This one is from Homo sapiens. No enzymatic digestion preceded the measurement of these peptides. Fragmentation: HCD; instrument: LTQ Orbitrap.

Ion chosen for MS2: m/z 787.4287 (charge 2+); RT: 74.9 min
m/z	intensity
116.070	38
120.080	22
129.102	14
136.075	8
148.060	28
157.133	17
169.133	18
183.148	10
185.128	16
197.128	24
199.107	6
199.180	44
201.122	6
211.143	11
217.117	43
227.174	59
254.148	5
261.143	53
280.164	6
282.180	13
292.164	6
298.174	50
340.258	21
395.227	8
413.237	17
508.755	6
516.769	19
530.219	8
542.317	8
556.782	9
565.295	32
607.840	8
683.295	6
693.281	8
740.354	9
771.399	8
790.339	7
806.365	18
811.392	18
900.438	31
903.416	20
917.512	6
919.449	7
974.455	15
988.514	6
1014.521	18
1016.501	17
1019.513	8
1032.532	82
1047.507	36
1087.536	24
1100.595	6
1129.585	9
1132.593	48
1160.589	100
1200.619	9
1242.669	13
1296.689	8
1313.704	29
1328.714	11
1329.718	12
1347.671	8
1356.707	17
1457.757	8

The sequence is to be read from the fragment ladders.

The precursor m/z of 787.4287 at charge 2+ translates to a neutral mass of 1572.843 Da.

The y ions, taken from the C-terminus, build up from water plus a proton (19.018):
y1 148.060: +129.042 = E
y2 261.143: +113.083 = L/I
y? 542.317: +281.174 = an open gap
y? 1347.671: +805.354 = an open gap
Step from the last y ion to MH+: 226.18 = a gap consistent with L/I + L/I

For the b series, read from the N-terminus and start from a proton (1.007):
b2 227.174: +226.167 = a gap consistent with L/I + L/I
b3 340.258: +113.084 = L/I
b? 917.512: +577.254 = an open gap
b? 1032.532: +115.020 = D
b? 1129.585: +97.053 = P
b? 1242.669: +113.084 = L/I
b? 1313.704: +71.035 = A
Gap between the last b ion and the whole peptide (MH+, less water): 242.14 = a gap consistent with E + L/I, or K + N

Partial sequence: [gap 226.167]L[gap 577.254]DPLALE. L stands for leucine or isoleucine, which have the same mass.

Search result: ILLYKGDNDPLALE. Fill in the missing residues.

226.167: IL, 226.168 by calculation
577.254: YKGDN, 577.250 by calculation
Whole peptide: calculated 1572.840 Da, measured 1572.843.

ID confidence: high, 99%
Fragment annotation: immonium Y = 136.08; y1 = 148.06; a2 = 199.18; b2 = 227.17; y2 = 261.14; int(PLA) = 282.18; b3 = 340.26; b9++ = 516.77; y5 = 542.32; b10-NH3++ = 556.78; b10++ = 565.30; b8 = 917.51; b9-H2O = 1014.52; b9 = 1032.53; b10 = 1129.59; b11 = 1242.67; b12-NH3 = 1296.69; b12 = 1313.70; y12 = 1347.67
Further peaks fit a co-eluting peptide: RAELATEEFLPVTP, charge 2, m/z 786.92; its peaks: y1 = 116.07; y2 = 217.12; y4 = 413.24; b7 = 771.40; b8 = 900.44; b9 = 1047.51; b10 = 1160.59; b12 = 1356.71; b13 = 1457.76